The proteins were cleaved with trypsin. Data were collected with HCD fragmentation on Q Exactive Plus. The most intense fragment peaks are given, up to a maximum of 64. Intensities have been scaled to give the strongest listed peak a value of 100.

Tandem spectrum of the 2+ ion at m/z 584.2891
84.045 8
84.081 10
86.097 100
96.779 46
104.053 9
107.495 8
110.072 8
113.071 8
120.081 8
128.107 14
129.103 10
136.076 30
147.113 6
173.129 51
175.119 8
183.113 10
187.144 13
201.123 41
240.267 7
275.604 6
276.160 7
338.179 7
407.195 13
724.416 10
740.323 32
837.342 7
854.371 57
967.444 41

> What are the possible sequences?
VTINGFEMEK
P(correct): 0.99
Also possible: none

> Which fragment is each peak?
147.113 -> y1, 407.195 -> y3, 740.323 -> y6, 854.371 -> y7, 201.123 -> b2, 129.103 -> y1-H2O, 837.342 -> y7-NH3, 183.113 -> b2-H2O, 173.129 -> a2, 84.045 -> immonium E-H2O, 84.081 -> immonium K-NH3, 86.097 -> immonium L/I, 104.053 -> immonium M, 120.081 -> immonium F